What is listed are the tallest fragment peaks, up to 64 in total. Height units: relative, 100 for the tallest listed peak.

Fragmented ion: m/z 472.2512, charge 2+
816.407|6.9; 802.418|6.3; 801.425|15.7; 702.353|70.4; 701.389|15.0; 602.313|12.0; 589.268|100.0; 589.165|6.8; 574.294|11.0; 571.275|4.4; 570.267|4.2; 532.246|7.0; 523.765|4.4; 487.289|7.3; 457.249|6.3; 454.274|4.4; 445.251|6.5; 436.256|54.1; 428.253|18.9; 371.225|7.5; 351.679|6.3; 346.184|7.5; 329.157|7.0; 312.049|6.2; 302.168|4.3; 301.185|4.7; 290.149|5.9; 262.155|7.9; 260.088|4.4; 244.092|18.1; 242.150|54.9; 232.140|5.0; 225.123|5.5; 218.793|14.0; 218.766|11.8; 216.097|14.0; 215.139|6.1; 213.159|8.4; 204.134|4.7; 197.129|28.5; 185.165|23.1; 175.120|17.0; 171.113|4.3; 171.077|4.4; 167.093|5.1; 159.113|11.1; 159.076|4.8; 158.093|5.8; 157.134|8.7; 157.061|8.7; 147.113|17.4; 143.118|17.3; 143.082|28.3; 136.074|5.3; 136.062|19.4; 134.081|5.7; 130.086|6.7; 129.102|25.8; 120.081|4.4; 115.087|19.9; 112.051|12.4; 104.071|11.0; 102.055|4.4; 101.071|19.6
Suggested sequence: AAVLGE(cam)NGR
Confidence in the match: 0.90
Modified residues: carbamidomethylation on E6; Molecular formula: C38H66N14O14; Precursor mass error: -0.5 ppm; Intensity explained: 39%; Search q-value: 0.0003; Protein match: RNA-binding protein Raly (RALY, Q9UKM9); Protein positions: 70-78; Protein's organism: Homo sapiens; Precursor neutral mass: 942.488 Da; Residues the ladder does not order: none
Fragment ions: 175.120 y1; 232.140 y2; 346.184 y3; 532.246 y4; 589.268 y5; 702.353 y6; 351.679 y6++; 801.425 y7; 143.082 b2; 242.150 b3; 158.093 y1-NH3; 329.157 y3-NH3; 115.087 a2

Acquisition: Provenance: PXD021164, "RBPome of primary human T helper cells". The sample derives from Homo sapiens. The study maps RNA-binding proteins (the RBPome) of primary T helper cells by UV crosslinking followed by oligo-dT RNA interactome capture and orthogonal organic phase separation. This human RNA interactome capture subset compares UV-crosslinked with non-crosslinked CD4+ T cell blasts cultured under TH0 conditions from separate donors, plus one induced regulatory T cell sample. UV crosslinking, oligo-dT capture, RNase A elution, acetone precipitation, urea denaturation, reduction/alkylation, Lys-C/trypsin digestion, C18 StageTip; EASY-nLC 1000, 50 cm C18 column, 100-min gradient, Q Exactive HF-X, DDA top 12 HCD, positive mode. Sample details: material: CD4+ T helper cells (TH0 culture); treatment: UV crosslinking; extract: oligo-dT RNA interactome capture eluate, RNase treated. The sample was digested using trypsin. The method of fragmentation was HCD.